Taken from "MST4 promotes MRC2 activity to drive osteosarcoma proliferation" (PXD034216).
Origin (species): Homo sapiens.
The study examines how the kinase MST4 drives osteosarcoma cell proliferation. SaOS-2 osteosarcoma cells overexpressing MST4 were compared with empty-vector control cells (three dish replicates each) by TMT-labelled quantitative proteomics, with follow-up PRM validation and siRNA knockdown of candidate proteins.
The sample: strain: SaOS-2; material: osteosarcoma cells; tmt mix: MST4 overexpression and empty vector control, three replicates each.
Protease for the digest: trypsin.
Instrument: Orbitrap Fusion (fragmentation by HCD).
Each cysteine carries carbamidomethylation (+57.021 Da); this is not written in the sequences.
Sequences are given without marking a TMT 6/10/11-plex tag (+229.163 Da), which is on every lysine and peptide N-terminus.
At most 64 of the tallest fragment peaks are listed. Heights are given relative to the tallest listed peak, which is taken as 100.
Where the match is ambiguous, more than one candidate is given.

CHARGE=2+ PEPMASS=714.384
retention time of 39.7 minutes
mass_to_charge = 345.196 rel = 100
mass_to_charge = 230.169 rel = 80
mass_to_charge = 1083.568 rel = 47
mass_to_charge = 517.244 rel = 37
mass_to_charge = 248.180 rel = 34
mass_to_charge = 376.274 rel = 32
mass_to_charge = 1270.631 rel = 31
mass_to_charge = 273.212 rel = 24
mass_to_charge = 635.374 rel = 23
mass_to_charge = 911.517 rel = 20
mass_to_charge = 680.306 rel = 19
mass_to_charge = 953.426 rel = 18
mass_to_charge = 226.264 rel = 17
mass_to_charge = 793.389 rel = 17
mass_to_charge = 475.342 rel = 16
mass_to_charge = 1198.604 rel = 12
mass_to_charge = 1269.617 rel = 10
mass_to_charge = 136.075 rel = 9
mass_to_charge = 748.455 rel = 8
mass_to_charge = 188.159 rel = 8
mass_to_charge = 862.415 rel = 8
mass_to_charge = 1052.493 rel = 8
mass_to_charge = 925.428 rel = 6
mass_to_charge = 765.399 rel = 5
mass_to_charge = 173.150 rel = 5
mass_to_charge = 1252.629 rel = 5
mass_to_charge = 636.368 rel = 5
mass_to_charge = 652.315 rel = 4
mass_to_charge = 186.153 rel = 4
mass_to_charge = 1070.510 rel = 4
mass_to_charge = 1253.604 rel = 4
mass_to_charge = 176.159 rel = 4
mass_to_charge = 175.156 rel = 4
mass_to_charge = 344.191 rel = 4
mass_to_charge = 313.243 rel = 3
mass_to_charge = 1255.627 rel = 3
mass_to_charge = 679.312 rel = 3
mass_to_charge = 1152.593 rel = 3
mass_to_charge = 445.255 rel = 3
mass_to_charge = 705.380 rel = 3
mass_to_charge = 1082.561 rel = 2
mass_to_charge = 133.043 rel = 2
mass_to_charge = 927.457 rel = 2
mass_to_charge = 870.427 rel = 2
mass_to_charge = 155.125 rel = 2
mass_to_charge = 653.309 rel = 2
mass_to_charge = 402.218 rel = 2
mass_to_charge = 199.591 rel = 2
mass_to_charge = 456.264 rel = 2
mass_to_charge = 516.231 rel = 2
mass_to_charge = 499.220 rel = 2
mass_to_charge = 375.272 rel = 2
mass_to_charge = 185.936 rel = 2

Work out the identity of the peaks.
C(cam) immonium 133.043
Y immonium 136.075
intact tag 230.169
b(1) 345.196
y(1) 376.274
b(2) 402.218
y(5)(2+) 456.264
y(2) 475.342
b(3) 517.244
y(3) 635.374
a(4) 652.315
b(4) 680.306
prec-H2O(2+) 705.380
y(4) 748.455
a(5) 765.399
b(5) 793.389
y(5) 911.517
a(6) 925.428
b(6) 953.426
b(7) 1052.493
y(7) 1083.568

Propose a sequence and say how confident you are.
N[Deamidated]GDYLCVK
Assignment confidence: confident, 99%